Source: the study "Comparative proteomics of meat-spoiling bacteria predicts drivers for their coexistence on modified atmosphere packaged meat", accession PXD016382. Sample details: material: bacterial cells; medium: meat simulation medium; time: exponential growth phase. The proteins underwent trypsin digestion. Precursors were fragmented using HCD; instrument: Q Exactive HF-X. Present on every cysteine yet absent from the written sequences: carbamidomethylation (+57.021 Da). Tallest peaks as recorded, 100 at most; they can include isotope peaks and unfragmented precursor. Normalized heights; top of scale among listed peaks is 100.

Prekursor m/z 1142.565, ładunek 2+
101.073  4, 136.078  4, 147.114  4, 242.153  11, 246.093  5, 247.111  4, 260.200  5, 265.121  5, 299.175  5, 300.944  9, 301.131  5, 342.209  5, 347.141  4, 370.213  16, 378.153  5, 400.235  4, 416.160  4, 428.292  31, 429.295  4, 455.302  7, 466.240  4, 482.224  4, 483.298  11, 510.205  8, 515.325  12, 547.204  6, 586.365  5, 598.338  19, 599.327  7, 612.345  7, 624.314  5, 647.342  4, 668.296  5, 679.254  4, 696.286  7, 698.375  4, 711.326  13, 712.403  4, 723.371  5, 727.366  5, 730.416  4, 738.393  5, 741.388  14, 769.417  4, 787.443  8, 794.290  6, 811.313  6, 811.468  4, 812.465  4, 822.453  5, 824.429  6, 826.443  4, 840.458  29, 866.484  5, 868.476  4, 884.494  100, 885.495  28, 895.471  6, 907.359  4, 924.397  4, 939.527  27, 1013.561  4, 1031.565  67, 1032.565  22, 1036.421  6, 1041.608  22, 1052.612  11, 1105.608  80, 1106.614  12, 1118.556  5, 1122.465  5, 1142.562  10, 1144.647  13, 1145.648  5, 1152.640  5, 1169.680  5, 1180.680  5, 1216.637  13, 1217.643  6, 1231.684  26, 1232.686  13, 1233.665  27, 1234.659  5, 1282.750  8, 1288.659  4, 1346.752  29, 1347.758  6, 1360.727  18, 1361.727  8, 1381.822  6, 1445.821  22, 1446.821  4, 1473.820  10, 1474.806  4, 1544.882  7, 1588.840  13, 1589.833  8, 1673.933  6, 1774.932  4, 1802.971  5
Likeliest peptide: YTMNWDLESIFPGGSASPALK, confident
PTMs: none; Molecular formula: C104H154N24O32S; Backbone bonds with an ion: 16 of 20; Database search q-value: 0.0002; Source protein: M3 family oligoendopeptidase (RAK27_06750, A0AAW9JS55); Species: Carnobacterium maltaromaticum; Neutral mass: 2283.115 Da; Stretches of unproven order: Y1-T2, M3-N4, G14-S15, P18-A19
Peak identities:
884.494: y10
1031.565: y11
428.292: y4
885.495: y10 isotope
1231.684: y13
1032.565: y11 isotope
1360.727: y14
1144.647: y12
1588.840: y16
1232.686: y13 isotope
515.325: y5
1142.562: prec++
1473.820: y15
510.205: b4
787.443: y9
1589.833: y16 isotope
1361.727: y14 isotope
696.286: b5
811.313: b6
794.290: b6-NH3
547.204: internal MNWD
1036.421: b8-NH3
586.365: y6
668.296: a5
265.121: b2
246.093: internal MN
301.131: internal NW
1145.648: y12 isotope
1122.465: b9-H2O
378.153: b3-H2O
260.200: y2
866.484: y10-H2O
416.160: internal NWD
1013.561: y11-H2O
136.078: Imm-Y
679.254: b5-NH3
712.403: y8-H2O
1774.932: y17
347.141: internal TMN
924.397: b7
147.114: y1
429.295: y4 isotope
730.416: y8
247.111: b2-H2O
Looks chimeric with: AGLQIEEVVLQPLAISSAAM(+15.99)TK [z=2] - b3 242.153, b4 370.213, y4 466.240, b5 483.298, b6 612.345, y6 624.314, b7 741.388, y8 824.429, b8 840.458, y9 895.471, b9 939.527, b10 1052.612, y11 1105.608, y12 1233.665, y13 1346.752, y14 1445.821, y15 1544.882, y16 1673.933, y17 1802.971